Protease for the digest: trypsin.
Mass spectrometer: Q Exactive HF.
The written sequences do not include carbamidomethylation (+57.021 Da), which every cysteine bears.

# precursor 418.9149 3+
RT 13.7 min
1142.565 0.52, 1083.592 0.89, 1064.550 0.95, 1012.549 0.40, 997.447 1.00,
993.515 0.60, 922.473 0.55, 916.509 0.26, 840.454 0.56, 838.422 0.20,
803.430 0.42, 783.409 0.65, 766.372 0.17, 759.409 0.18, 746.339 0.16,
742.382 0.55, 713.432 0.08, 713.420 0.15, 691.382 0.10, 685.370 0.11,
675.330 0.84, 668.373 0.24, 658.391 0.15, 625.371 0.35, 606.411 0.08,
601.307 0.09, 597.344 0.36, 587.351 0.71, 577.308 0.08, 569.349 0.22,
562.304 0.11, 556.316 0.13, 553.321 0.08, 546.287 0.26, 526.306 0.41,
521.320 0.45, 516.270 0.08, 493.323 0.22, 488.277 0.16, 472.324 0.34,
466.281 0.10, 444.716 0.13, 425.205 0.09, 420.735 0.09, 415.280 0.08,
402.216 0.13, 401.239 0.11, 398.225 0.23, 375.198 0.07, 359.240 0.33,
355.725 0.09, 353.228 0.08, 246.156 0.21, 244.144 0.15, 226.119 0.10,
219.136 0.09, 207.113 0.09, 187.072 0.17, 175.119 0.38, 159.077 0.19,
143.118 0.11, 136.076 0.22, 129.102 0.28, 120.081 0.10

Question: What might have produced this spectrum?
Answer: IRQQAADLIAR - firm

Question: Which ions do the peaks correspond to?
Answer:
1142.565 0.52 [?], 1083.592 0.89 [?], 1064.550 0.95 [?], 1012.549 0.40 [?], 997.447 1.00 [?],
993.515 0.60 [?], 922.473 0.55 [?], 916.509 0.26 [?], 840.454 0.56 [y8-17], 838.422 0.20 [?],
803.430 0.42 [?], 783.409 0.65 [b7], 766.372 0.17 [?], 759.409 0.18 [?], 746.339 0.16 [?],
742.382 0.55 [?], 713.432 0.08 [?], 713.420 0.15 [?], 691.382 0.10 [?], 685.370 0.11 [?],
675.330 0.84 [?], 668.373 0.24 [?], 658.391 0.15 [y6], 625.371 0.35 [?], 606.411 0.08 [?],
601.307 0.09 [?], 597.344 0.36 [b5], 587.351 0.71 [y5], 577.308 0.08 [?], 569.349 0.22 [a5],
562.304 0.11 [?], 556.316 0.13 [?], 553.321 0.08 [?], 546.287 0.26 [?], 526.306 0.41 [b4],
521.320 0.45 [?], 516.270 0.08 [?], 493.323 0.22 [?], 488.277 0.16 [?], 472.324 0.34 [y4],
466.281 0.10 [?], 444.716 0.13 [?], 425.205 0.09 [?], 420.735 0.09 [y8-17^2], 415.280 0.08 [?],
402.216 0.13 [?], 401.239 0.11 [?], 398.225 0.23 [?], 375.198 0.07 [?], 359.240 0.33 [y3],
355.725 0.09 [?], 353.228 0.08 [?], 246.156 0.21 [y2], 244.144 0.15 [?], 226.119 0.10 [?],
219.136 0.09 [?], 207.113 0.09 [?], 187.072 0.17 [?], 175.119 0.38 [y1], 159.077 0.19 [?],
143.118 0.11 [?], 136.076 0.22 [?], 129.102 0.28 [?], 120.081 0.10 [?]

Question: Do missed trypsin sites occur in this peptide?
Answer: Yes, 1; the enzyme did not cut after R2.

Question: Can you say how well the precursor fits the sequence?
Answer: The error is +2.0 ppm relative to the theoretical m/z of 418.9141.

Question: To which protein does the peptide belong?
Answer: Uncharacterized protein (CHLRE_12g494100v5, A0A2K3D1T9), residues 949 to 959.